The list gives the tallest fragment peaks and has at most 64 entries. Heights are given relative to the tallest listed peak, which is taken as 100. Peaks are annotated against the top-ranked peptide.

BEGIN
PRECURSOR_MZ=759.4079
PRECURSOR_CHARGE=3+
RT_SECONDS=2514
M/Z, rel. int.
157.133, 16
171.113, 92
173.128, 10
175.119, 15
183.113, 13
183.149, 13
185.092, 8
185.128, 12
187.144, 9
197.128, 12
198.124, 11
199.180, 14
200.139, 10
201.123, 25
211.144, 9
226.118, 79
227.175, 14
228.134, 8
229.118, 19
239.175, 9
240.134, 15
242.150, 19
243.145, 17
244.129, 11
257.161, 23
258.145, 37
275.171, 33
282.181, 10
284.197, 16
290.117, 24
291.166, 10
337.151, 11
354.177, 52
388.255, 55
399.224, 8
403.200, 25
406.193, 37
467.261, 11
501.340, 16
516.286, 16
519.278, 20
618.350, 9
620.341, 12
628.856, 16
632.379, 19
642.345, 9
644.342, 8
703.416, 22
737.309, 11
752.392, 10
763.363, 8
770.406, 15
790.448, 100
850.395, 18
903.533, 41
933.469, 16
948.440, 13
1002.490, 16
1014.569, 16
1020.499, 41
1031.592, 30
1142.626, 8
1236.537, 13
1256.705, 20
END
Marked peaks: 275.17: y2 +QK, 388.26: y3 +L, 501.34: y4 +I, 632.38: y5 +M, 703.42: y6 +A, 790.45: y7 +S, 903.53: y8 +I, 1031.59: y9 +Q, 1256.71: y11 +PQ, 628.86: y11(2+), 171.11: b2 +VA, 284.20: b3 +I, 399.22: b4 +D, 642.35: b6 +DK, 770.41: b7 +Q, 933.47: b8 +Y, 1020.50: b9 +S, 257.16: y2-18, 258.15: y2-17, 1014.57: y9-17, 1142.63: y10-17, 620.34: y11-17(2+), 752.39: b7-18, 1002.49: b9-18, 157.13: internal AI-28, 173.13: internal IS-28, 183.11: internal IS-18, 185.09: internal SP, 185.13: internal AI, 198.12: internal PQ-28, 199.18: internal IL-28, 201.12: internal IS, 226.12: internal PQ, 227.18: internal IL, 229.12: internal ID, 242.15: internal QI, 244.13: internal DK, 290.12: internal SAM, 354.18: internal PQQ, 403.20: internal ISAM, 467.26: internal PQQI
Hits: {"VAIDDKQYSPQQISAMILQK": "99%"}
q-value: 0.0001
Neutral mass: 2275.202 Da

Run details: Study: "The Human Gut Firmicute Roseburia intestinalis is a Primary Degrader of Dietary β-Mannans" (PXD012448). The sample material stems from Roseburia intestinalis L1-82. Experimental condition: strain: L1-82; genome: PRJNA30005; medium: YCFA with 0.5% glucose; time: mid-exponential phase. Digestion enzyme: trypsin. Acquisition details: instrument Q Exactive, fragmentation HCD.